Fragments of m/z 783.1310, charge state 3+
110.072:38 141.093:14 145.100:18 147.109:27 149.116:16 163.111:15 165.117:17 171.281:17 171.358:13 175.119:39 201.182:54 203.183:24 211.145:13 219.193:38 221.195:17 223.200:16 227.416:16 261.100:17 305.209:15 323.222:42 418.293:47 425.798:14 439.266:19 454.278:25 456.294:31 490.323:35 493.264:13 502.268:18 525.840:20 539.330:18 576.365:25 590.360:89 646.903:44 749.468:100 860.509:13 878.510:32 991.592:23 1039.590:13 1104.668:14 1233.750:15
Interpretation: [iTRAQ8plex]-LK[iTRAQ8plex]EAELLEPLM[Oxidation]PAIR
Match confidence: 99%
Mods: an iTRAQ 8-plex tag on the N-terminus, an iTRAQ 8-plex tag on K2 and oxidation on M11
Calculated monoisotopic mass: 2346.3806 Da
Error: -4.0 ppm
Bond coverage: 8 of 14
Neutral mass: 2346.371 Da
Order taken from the database: L7-M11, P12-I14
Peak assignments: 175.119 is y1 | 456.294 is y4 | 418.293 is b1 | 425.798 is b2²⁺ | 490.323 is b3²⁺ | 525.840 is b4²⁺ | 590.360 is b5²⁺ | 646.903 is b6²⁺ | 439.266 is y4-NH3 | 539.330 is y5-CH4SO | 749.468 is y7-CH4SO | 878.510 is y8-CH4SO | 991.592 is y9-CH4SO | 1104.668 is y10-CH4SO | 305.209 is cleaved tag

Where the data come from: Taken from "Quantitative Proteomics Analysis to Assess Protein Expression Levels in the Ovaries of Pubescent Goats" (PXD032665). The sample comes from Capra hircus. Conditions of this sample: strain: Anhui white goat; material: ovary; itraq mix: prepubertal and pubertal ovaries. Peptides were generated by digestion with trypsin. The measurements were made on Q Exactive HF.